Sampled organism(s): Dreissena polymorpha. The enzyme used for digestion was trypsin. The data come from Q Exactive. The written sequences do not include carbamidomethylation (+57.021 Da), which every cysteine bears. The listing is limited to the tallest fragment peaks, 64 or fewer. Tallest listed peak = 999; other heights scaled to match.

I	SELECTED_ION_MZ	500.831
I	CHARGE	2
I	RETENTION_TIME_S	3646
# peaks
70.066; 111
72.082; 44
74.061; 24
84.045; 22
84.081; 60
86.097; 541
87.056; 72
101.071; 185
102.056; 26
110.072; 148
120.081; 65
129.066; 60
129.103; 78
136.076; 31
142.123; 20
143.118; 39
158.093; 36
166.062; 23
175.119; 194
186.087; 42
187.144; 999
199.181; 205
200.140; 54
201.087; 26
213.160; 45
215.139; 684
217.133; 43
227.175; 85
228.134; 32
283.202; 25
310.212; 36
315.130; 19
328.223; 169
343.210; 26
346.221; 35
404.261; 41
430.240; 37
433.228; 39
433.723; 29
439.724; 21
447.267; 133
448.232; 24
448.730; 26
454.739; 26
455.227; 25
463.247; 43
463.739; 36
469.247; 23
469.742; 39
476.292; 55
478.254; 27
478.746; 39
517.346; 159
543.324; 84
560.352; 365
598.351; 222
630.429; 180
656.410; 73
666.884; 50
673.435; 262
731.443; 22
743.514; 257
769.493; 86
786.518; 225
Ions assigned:
  175.119 y1
  346.221 y2
  447.267 y3
  560.352 y4
  673.435 y5
  786.518 y6
  215.139 b2
  328.223 b3
  158.093 y1-NH3
  430.240 y3-NH3
  543.324 y4-NH3
  656.410 y5-NH3
  769.493 y6-NH3
  310.212 b3-H2O
  74.061 a1
  187.144 a2
  199.181 int(LL-CO)
  227.175 int(LL)
  86.097 L/I immonium
Rank 1: TLLILTK[Carbamyl]R
ID confidence: good
Could also be: nothing close
Modified residues: carbamylation on K7
Elemental formula: C45H85N13O12
Backbone bonds with an ion: 6 of 7
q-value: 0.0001
From protein: Ras GTPase-activating-like protein IQGAP1 (DPMN_106592, A0A9D4K591)
Taxon: Dreissena polymorpha
Observed mass: 999.647 Da
Order taken from the database: T1-L2